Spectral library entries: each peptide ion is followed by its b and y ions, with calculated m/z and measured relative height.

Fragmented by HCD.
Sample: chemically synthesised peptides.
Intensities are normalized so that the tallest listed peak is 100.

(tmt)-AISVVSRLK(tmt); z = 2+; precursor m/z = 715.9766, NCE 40
-----
301.21 | 100.0% b1
376.28 | 51.0% y1
414.29 | 41.0% b2
416.28 | 2.0% y5++
465.82 | 3.0% y6++
471.80 | 21.0% b7++
489.36 | 28.0% y2
501.32 | 44.0% b3
528.34 | 4.0% b8++
565.88 | 2.0% y8++
600.39 | 36.0% b4
645.46 | 7.0% y3
699.46 | 28.0% b5
732.49 | 12.0% y4
786.49 | 13.0% b6
831.56 | 18.0% y5
930.63 | 12.0% y6
942.59 | 10.0% b7
1017.66 | 50.0% y7
1055.68 | 6.0% b8
1130.75 | 39.0% y8
-----

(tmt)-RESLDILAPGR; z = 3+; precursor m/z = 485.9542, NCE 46
-----
165.10 | 5.0% y3++
175.12 | 34.0% y1
193.64 | 9.0% b1++
232.14 | 6.0% y2
258.16 | 8.0% b2++
301.68 | 13.0% b3++
329.19 | 32.0% y3
358.22 | 5.0% b4++
386.27 | 3.0% b1
400.23 | 28.0% y4
415.73 | 100.0% b5++
472.27 | 7.0% b6++
513.31 | 20.0% y5
515.31 | 4.0% b2
528.82 | 3.0% b7++
602.35 | 4.0% b3
626.40 | 12.0% y6
715.43 | 4.0% b4
741.43 | 5.0% y7
830.46 | 28.0% b5
941.54 | 1.0% y9
943.54 | 3.0% b6
-----

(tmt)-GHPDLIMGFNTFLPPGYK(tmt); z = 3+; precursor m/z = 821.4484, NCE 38
-----
287.19 | 7.0% b1
318.67 | 65.0% b4++
347.21 | 35.0% y4++
375.21 | 88.0% b5++
376.28 | 30.0% y1
395.74 | 35.0% y5++
424.25 | 45.0% b2
431.75 | 37.0% b6++
497.27 | 8.0% b7++
525.78 | 35.0% b8++
539.34 | 13.0% y2
596.36 | 41.0% y3
599.32 | 4.0% b9++
636.33 | 41.0% b4
656.34 | 4.0% b10++
693.41 | 78.0% y4
706.86 | 2.0% b11++
749.41 | 33.0% b5
790.47 | 100.0% y5
862.50 | 38.0% b6
903.55 | 5.0% y6
993.54 | 14.0% b7
1050.56 | 12.0% b8
1197.63 | 6.0% b9
1311.67 | 3.0% b10
1412.78 | 4.0% y10
-----

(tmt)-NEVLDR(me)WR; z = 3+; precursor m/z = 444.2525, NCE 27
-----
175.12 | 19.0% y1
266.16 | 100.0% y3++
323.67 | 4.0% y4++
344.21 | 6.0% b1
361.20 | 9.0% y2
380.22 | 2.0% y5++
429.75 | 48.0% y6++
473.26 | 63.0% b2
485.78 | 22.0% b6++
494.27 | 5.0% y7++
531.32 | 3.0% y3
572.32 | 26.0% b3
578.82 | 14.0% b7++
685.41 | 4.0% b4
800.44 | 26.0% b5
-----

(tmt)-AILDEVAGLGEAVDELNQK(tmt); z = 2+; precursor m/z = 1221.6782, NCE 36
-----
301.21 | 47.0% b1
376.28 | 43.0% y1
414.29 | 55.0% b2
504.33 | 21.0% y2
527.38 | 29.0% b3
618.38 | 43.0% y3
642.40 | 100.0% b4
731.46 | 22.0% y4
771.45 | 95.0% b5
860.50 | 44.0% y5
870.51 | 54.0% b6
941.55 | 58.0% b7
975.53 | 27.0% y6
998.57 | 43.0% b8
1074.60 | 9.0% y7
1111.66 | 29.0% b9
1145.64 | 20.0% y8
1297.72 | 9.0% b11
1331.70 | 40.0% y10
1444.78 | 8.0% y11
1501.81 | 30.0% y12
1572.84 | 25.0% y13
1582.85 | 8.0% b14
1671.91 | 8.0% y14
1800.95 | 8.0% y15
-----